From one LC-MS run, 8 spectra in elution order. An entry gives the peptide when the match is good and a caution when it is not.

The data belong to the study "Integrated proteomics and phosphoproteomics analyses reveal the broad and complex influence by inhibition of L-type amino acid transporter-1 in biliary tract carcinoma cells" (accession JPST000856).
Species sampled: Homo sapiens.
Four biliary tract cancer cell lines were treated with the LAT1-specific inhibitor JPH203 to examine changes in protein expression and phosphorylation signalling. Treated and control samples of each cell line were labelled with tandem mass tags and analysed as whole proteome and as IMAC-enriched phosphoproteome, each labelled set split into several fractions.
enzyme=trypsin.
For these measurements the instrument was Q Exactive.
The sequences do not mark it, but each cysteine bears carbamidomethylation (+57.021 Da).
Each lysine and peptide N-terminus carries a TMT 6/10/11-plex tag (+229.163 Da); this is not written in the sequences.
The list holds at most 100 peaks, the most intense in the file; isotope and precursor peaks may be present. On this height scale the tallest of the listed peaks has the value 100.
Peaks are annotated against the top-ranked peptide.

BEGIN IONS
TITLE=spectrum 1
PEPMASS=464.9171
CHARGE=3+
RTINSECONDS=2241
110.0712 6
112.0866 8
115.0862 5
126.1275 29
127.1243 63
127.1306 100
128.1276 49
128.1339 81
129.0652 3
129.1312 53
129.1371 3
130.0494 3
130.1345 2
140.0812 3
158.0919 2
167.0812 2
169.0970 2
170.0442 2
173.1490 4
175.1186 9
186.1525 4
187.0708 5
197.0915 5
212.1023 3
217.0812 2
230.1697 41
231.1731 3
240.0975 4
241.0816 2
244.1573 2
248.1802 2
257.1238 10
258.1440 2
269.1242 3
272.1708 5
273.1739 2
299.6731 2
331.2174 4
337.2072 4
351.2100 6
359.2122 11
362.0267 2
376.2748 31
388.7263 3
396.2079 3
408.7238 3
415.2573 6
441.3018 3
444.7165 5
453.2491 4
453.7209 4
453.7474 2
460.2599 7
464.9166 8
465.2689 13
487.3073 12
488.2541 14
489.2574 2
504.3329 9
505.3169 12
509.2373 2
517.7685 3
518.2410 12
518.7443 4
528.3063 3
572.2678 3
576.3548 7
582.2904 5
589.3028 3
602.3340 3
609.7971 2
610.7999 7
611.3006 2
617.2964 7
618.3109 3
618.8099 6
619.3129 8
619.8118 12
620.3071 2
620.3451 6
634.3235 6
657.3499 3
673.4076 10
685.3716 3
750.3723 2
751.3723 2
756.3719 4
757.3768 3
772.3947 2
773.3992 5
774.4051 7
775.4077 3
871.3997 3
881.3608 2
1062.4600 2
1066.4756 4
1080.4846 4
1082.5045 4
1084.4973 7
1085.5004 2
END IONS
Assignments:
  376.2748 y1 +K
  505.3169 y2 +E
  620.3451 y3 +D
  388.7263 y4(2+) +R
  453.2491 y5(2+) +E
  517.7685 y6(2+) +E
  359.2122 b1 +E
  488.2541 b2 +E
  617.2964 b3 +E
  773.3992 b4 +R
  444.7165 b5(2+) +D
  509.2373 b6(2+) +E
  487.3073 y2-H2O
  244.1573 y2-H2O(2+)
  602.3340 y3-H2O
  756.3719 b4-NH3
  871.3997 b5-NH3
  331.2174 a1
  460.2599 a2
  589.3028 a3
  464.9166 precursor(3+)
  112.0866 imm R-NH3
  230.1697 whole tag
  126.1275 tag reporter
  127.1243 tag reporter
  127.1306 tag reporter
  128.1276 tag reporter
  128.1339 tag reporter
  129.1312 tag reporter
  129.1371 tag reporter
  130.1345 tag reporter
  231.1731 whole tag iso1
  453.7474 y5(2+) iso1
  489.2574 b2 iso1
  757.3768 b4-NH3 iso1
Putative peptide: EEERDEK, probability 99%
Monoisotopic mass: 1391.7298 Da | Mass error: -0.2 ppm

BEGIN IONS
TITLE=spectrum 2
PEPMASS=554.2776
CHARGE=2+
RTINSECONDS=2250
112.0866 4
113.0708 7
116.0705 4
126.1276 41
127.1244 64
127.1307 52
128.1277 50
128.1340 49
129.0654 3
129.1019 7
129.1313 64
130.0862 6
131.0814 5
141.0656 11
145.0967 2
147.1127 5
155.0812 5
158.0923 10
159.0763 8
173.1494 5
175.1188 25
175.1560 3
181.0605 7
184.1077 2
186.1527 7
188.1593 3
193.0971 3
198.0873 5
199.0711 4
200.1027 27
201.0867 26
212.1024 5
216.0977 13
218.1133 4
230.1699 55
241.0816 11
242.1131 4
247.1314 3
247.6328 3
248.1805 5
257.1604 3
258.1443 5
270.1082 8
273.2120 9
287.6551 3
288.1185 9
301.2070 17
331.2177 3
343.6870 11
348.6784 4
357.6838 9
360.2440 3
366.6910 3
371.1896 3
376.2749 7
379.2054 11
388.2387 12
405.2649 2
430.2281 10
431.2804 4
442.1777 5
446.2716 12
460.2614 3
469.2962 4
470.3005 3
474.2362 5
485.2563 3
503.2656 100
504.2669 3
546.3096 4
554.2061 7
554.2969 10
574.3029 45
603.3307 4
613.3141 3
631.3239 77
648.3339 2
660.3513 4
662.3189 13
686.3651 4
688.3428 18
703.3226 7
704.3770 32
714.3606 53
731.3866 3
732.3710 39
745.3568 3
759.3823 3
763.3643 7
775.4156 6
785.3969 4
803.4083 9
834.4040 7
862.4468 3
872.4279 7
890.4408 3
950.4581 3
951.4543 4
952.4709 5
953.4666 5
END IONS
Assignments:
  218.1133 y2 +QA
  301.2070 b1 +A
  388.2387 b2 +S
  503.2656 b3 +D
  574.3029 b4 +A
  631.3239 b5 +G
  732.3710 b6 +T
  803.4083 b7 +A
  890.4408 b8 +S
  200.1027 y2-H2O
  201.0867 y2-NH3
  288.1185 y3-NH3
  485.2563 b3-H2O
  613.3141 b5-H2O
  714.3606 b6-H2O
  785.3969 b7-H2O
  872.4279 b8-H2O
  273.2120 a1
  360.2440 a2
  546.3096 a4
  603.3307 a5
  704.3770 a6
  775.4156 a7
  862.4468 a8
  129.0654 int AG
  131.0814 int GT-CO
  141.0656 int GT-H2O
  159.0763 int GT
  198.0873 int SQ-H2O
  216.0977 int SQ
  230.1699 whole tag
  126.1276 tag reporter
  127.1244 tag reporter
  127.1307 tag reporter
  128.1277 tag reporter
  128.1340 tag reporter
  129.1313 tag reporter
  504.2669 b3 iso1
Putative peptide: ASDAGTASQA, probability 99%
Monoisotopic mass: 1106.5407 Da | Mass error: -0.0 ppm

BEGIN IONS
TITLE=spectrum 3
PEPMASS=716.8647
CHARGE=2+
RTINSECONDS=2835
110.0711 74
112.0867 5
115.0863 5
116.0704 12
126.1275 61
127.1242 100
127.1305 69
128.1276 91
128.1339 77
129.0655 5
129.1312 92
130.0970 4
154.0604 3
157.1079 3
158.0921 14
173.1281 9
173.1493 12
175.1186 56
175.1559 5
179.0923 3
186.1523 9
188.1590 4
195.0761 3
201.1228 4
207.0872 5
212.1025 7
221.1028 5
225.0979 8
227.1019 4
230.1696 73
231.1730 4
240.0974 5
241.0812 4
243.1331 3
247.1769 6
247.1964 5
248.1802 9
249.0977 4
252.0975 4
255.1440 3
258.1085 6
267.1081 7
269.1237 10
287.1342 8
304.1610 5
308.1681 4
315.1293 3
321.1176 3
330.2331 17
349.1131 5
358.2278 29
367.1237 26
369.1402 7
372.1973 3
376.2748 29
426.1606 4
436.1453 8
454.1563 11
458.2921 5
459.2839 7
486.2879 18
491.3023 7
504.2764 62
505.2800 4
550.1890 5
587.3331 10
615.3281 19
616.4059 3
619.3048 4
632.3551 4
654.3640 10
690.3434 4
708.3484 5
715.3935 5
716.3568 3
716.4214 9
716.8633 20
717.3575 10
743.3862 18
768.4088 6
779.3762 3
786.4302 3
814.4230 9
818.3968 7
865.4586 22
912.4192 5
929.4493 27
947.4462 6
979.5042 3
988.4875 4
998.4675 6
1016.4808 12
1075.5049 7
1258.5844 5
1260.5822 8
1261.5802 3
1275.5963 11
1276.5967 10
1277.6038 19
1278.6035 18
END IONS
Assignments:
  175.1186 y1 +R
  304.1610 y2 +E
  504.2764 y4 +SL
  619.3048 y5 +D
  690.3434 y6 +A
  818.3968 y7 +Q
  947.4462 y8 +E
  1075.5049 y9 +Q
  358.2278 b1 +Q
  486.2879 b2 +Q
  615.3281 b3 +E
  743.3862 b4 +Q
  814.4230 b5 +A
  929.4493 b6 +D
  1016.4808 b7 +S
  157.1079 y1-H2O
  158.0921 y1-NH3
  287.1342 y2-NH3
  912.4192 b6-NH3
  998.4675 b7-H2O
  330.2331 a1
  458.2921 a2
  587.3331 a3
  715.3935 a4
  786.4302 a5
  988.4875 a7
  708.3484 precursor-NH3(2+)
  716.8633 precursor(2+)
  315.1293 int QAD
  112.0867 imm R-NH3
  230.1696 whole tag
  126.1275 tag reporter
  127.1242 tag reporter
  127.1305 tag reporter
  128.1276 tag reporter
  128.1339 tag reporter
  129.1312 tag reporter
  231.1730 whole tag iso1
  505.2800 y4 iso1
Putative peptide: QQEQADSLER, probability 99%
Monoisotopic mass: 1431.7157 Da | Mass error: -0.6 ppm

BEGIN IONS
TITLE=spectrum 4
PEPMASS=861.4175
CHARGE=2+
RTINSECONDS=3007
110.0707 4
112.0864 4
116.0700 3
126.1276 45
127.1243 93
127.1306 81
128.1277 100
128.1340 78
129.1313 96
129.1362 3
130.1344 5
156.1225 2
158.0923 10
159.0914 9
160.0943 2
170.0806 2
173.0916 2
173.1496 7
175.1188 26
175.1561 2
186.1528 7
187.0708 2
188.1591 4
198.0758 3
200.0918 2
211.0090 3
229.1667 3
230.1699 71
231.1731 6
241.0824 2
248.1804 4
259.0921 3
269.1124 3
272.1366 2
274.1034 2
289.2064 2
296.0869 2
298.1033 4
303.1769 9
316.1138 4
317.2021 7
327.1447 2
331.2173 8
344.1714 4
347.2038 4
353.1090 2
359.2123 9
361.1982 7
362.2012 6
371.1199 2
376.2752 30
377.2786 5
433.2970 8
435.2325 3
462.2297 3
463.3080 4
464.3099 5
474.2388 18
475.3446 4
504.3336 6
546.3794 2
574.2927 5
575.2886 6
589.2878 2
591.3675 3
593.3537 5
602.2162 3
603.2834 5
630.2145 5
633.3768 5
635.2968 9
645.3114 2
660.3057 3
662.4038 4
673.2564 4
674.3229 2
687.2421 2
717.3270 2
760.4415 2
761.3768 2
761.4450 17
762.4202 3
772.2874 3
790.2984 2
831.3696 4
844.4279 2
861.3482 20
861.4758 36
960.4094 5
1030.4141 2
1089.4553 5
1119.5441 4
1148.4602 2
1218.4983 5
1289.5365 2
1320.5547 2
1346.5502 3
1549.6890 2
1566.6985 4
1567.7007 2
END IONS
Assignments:
  376.2752 y1 +K
  433.2970 y2 +G
  504.3336 y3 +A
  633.3768 y4 +E
  762.4202 y5 +E
  1119.5441 y9
  359.2123 b1 +E
  474.2388 b2 +D
  603.2834 b3 +E
  660.3057 b4 +G
  717.3270 b5 +G
  831.3696 b6 +N
  960.4094 b7 +E
  1089.4553 b8 +E
  1218.4983 b9 +E
  1289.5365 b10 +A
  1346.5502 b11 +G
  331.2173 a1
  575.2886 a3
  230.1699 whole tag
  126.1276 tag reporter
  127.1243 tag reporter
  127.1306 tag reporter
  128.1277 tag reporter
  128.1340 tag reporter
  129.1313 tag reporter
  129.1362 tag reporter
  130.1344 tag reporter
  231.1731 whole tag iso1
  377.2786 y1 iso1
Putative peptide: EDEGGNEEEAGK, probability 99%
Monoisotopic mass: 1720.8157 Da | Mass error: +2.7 ppm

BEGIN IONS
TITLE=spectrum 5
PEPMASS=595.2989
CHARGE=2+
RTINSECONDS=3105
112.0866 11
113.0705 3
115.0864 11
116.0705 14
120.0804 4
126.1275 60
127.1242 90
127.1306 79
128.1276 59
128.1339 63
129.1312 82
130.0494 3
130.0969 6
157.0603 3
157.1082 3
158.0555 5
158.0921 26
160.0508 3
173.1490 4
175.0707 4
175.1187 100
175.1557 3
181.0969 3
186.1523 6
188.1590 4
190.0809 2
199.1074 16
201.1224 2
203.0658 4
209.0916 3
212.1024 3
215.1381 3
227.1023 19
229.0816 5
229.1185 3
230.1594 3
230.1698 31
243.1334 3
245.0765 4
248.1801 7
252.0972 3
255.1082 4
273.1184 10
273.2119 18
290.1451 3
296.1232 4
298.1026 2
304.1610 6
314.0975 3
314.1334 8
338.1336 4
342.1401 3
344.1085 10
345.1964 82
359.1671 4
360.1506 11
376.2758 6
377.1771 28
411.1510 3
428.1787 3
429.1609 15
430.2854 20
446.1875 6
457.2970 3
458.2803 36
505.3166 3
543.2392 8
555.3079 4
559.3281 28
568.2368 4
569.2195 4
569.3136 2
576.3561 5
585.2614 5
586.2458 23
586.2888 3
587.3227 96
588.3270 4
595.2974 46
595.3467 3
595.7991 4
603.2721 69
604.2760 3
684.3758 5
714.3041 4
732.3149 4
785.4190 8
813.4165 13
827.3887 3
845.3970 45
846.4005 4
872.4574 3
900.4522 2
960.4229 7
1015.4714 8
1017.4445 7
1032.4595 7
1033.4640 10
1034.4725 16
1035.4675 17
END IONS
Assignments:
  175.1187 y1 +R
  290.1451 y2 +D
  377.1771 y3 +S
  603.2721 y5 +PE
  732.3149 y6 +E
  845.3970 y7 +L
  345.1964 b1 +D
  458.2803 b2 +L
  587.3227 b3 +E
  684.3758 b4 +P
  813.4165 b5 +E
  900.4522 b6 +S
  1015.4714 b7 +D
  157.1082 y1-H2O
  158.0921 y1-NH3
  273.1184 y2-NH3
  359.1671 y3-H2O
  360.1506 y3-NH3
  585.2614 y5-H2O
  586.2458 y5-NH3
  714.3041 y6-H2O
  827.3887 y7-H2O
  569.3136 b3-H2O
  430.2854 a2
  559.3281 a3
  785.4190 a5
  872.4574 a6
  586.2888 precursor-H2O(2+)
  595.2974 precursor(2+)
  175.0707 int SD-CO
  199.1074 int EP-CO
  203.0658 int SD
  209.0916 int EP-H2O
  215.1381 int LE-CO
  227.1023 int EP
  243.1334 int LE
  296.1232 int PES-H2O
  314.1334 int PES
  429.1609 int PESD
  112.0866 imm R-NH3
  230.1698 whole tag
  126.1275 tag reporter
  127.1242 tag reporter
  127.1306 tag reporter
  128.1276 tag reporter
  128.1339 tag reporter
  129.1312 tag reporter
  588.3270 b3 iso1
  595.7991 precursor(2+) iso1
  604.2760 y5 iso1
  846.4005 y7 iso1
Putative peptide: DLEPESDR, probability 99%
Monoisotopic mass: 1188.5825 Da | Mass error: +0.6 ppm

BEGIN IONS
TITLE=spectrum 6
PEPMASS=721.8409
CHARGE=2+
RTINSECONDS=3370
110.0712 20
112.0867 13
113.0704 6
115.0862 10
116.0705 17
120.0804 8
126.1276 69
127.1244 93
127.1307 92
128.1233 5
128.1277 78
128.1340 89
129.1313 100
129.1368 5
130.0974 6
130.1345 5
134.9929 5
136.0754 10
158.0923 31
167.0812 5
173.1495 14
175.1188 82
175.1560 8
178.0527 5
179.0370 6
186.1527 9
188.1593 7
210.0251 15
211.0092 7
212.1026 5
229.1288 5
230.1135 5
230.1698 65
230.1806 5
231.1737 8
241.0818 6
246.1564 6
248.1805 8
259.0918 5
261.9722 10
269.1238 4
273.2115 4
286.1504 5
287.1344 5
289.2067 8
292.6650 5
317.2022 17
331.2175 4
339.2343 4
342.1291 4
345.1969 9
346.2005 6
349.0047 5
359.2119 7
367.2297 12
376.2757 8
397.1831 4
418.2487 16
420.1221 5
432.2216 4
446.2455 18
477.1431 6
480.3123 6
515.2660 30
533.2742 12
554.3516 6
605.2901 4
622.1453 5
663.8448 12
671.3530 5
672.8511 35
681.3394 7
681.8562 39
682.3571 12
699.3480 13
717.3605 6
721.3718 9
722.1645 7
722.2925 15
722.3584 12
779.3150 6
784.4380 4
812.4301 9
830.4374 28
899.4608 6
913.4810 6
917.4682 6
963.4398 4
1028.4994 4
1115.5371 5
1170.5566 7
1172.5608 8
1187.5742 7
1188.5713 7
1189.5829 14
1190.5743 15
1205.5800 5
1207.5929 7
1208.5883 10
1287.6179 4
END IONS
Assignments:
  175.1188 y1 +R
  432.2216 y3 +QE
  533.2742 y4 +T
  830.4374 y7 +PSL
  317.2022 b1 +S
  446.2455 b2 +E
  158.0923 y1-NH3
  286.1504 y2-H2O
  287.1344 y2-NH3
  899.4608 y8-H3PO4
  1028.4994 y9-H3PO4
  515.2660 b3-H3PO4
  699.3480 b5-H3PO4
  779.3150 b5-H2O
  812.4301 b6-H3PO4
  913.4810 b7-H3PO4
  289.2067 a1
  418.2487 a2
  672.8511 precursor-H3PO4(2+)
  112.0867 imm R-NH3
  230.1698 whole tag
  126.1276 tag reporter
  127.1244 tag reporter
  127.1307 tag reporter
  128.1233 tag reporter
  128.1277 tag reporter
  128.1340 tag reporter
  129.1313 tag reporter
  129.1368 tag reporter
  130.1345 tag reporter
  231.1737 whole tag iso1
Putative peptide: SES(+79.97)PSLTQER, probability 98%
Monoisotopic mass: 1441.6653 Da | Mass error: +1.4 ppm

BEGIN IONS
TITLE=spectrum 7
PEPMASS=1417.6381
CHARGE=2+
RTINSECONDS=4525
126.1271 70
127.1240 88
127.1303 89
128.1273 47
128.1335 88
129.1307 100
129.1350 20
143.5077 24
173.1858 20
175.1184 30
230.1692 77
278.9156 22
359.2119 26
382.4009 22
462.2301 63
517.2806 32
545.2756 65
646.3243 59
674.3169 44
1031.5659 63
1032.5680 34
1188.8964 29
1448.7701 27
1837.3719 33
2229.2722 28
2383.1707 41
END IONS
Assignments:
  175.1184 y1 +R
  462.2301 y4 +ESA
  1031.5659 y7 +PKD
  359.2119 b1 +E
  545.2756 b3 +GE
  674.3169 b4 +E
  517.2806 a3
  646.3243 a4
  230.1692 whole tag
  126.1271 tag reporter
  127.1240 tag reporter
  127.1303 tag reporter
  128.1273 tag reporter
  128.1335 tag reporter
  129.1307 tag reporter
  129.1350 tag reporter
  1032.5680 y7 iso1
Putative peptide: EGEEPT(+79.97)VYSDEEEPKDESAR, probability 50%; or EGEEPTVYS(+79.97)DEEEPKDESAR, probability 20%; or EGEEPTVY(+79.97)SDEEEPKDESAR, probability 15%
The doubt is over which residue is modified.

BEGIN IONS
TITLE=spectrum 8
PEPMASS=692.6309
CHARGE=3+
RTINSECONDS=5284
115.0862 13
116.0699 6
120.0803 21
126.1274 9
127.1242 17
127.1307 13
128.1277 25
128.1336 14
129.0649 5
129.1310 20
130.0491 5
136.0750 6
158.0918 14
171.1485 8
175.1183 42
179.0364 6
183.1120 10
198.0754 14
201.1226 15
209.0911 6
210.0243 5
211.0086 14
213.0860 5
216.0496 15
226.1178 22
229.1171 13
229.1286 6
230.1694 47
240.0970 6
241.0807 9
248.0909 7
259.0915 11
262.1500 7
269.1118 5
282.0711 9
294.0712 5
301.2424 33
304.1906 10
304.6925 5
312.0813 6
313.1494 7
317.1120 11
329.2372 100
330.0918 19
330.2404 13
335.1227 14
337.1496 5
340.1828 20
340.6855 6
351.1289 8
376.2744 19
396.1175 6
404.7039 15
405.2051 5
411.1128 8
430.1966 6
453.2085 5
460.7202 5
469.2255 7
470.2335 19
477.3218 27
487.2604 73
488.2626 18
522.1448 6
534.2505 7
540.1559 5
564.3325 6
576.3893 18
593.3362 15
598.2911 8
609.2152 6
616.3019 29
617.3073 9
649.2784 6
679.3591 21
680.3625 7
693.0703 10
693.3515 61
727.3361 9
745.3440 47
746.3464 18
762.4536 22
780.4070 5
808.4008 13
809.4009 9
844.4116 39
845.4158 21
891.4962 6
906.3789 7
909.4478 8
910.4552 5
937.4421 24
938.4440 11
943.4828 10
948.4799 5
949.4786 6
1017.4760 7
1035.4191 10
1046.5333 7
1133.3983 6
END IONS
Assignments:
  175.1183 y1 +R
  262.1500 y2 +S
  487.2604 y4 +PQ
  616.3019 y5 +E
  745.3440 y6 +E
  844.4116 y7 +V
  943.4828 y8 +V
  329.2372 b1 +V
  1133.3983 b7
  158.0918 y1-NH3
  470.2335 y4-NH3
  598.2911 y5-H2O
  727.3361 y6-H2O
  906.3789 b6-H3PO4
  1035.4191 b7-H3PO4
  301.2424 a1
  313.1494 int PQS
  230.1694 whole tag
  126.1274 tag reporter
  127.1242 tag reporter
  127.1307 tag reporter
  128.1277 tag reporter
  128.1336 tag reporter
  129.1310 tag reporter
  330.2404 b1 iso1
  488.2626 y4 iso1
  617.3073 y5 iso1
  746.3464 y6 iso1
  845.4158 y7 iso1
Putative peptide: VPS(+79.97)S(+79.97)DEEVVEEPQSR, probability 99%
Monoisotopic mass: 2074.8700 Da | Mass error: +0.4 ppm